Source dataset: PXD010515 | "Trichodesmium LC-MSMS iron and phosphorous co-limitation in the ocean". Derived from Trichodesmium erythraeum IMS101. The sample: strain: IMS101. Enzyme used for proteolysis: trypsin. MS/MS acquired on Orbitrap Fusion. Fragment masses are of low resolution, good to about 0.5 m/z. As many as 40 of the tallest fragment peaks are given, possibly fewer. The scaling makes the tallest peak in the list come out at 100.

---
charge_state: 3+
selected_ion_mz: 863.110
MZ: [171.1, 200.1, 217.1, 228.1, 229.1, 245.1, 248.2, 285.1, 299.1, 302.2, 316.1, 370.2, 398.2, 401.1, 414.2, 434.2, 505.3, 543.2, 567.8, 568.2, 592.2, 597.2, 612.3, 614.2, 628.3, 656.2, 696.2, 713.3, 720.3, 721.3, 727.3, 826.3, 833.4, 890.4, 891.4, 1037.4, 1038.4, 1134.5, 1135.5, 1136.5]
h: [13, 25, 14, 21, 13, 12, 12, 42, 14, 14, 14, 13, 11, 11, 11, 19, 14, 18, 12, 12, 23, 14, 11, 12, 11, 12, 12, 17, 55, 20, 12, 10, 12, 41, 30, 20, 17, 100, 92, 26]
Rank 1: VANIDEAINLANNTPFGLGASAWTK [near certain]
Chemical formula: C115H179N31O37
Calculated mass: 2586.3078 Da
Intensity explained: 60%
Backbone bonds with an ion: 14 of 24
Protein match: Aldehyde dehydrogenase (Tery_1926, Q113Z3)
Assignments: y11 (1134.5); y7 (720.3); b3 (285.1); y9 (890.4); y9 M+1 (891.4); y5 (592.2); y10 (1037.4); y7 M+1 (721.3); y3 (434.2); y10 M+1 (1038.4); b7 (713.3); y4 (505.3); a4 (370.2); b2 (171.1); y8 (833.4); y2 (248.2); b7-NH3 (696.2); a6 (614.2); b14++ (727.3); y11++ (567.8); b4 (398.2); b8 (826.3)